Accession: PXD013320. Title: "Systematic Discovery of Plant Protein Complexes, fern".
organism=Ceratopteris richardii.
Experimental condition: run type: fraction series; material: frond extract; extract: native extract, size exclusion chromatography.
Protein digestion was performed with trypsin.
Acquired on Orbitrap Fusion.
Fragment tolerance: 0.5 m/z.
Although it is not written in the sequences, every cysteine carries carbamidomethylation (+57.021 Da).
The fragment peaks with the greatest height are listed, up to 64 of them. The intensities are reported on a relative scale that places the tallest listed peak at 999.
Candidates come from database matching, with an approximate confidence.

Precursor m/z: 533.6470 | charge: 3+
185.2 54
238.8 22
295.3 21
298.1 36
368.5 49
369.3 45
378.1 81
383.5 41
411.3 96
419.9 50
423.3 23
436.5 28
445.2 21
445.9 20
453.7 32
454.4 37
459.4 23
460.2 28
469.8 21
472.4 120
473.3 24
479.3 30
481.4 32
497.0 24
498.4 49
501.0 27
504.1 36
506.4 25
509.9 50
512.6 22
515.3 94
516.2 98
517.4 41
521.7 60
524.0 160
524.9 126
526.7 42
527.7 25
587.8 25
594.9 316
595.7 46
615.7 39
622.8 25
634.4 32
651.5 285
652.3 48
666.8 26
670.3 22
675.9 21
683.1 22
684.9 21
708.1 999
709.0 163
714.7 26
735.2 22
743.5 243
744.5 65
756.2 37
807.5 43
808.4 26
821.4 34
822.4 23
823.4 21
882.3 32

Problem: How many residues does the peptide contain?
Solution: Length: 14 residues.

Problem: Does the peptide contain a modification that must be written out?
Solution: No.

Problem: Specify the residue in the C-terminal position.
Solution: K = lysine.

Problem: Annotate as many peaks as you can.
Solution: 594.9 [y_10^2], 651.5 [y_11^2 +L], 708.1 [y_12^2 +L], 472.4 [y_12^3], 743.5 [y_13^2 +A], 185.2 [b_2 +IA], 298.1 [b_3 +L], 411.3 [b_4 +L]

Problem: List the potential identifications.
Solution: IALLLGEQFQKPNK - very high

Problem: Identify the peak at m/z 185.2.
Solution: The peak at m/z 185.2 is b_2: the first 2 residues (IA), charge 1+.

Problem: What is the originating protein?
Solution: HP domain-containing protein (KP509_04G056400, A0A8T2UX50), residues 520 to 533.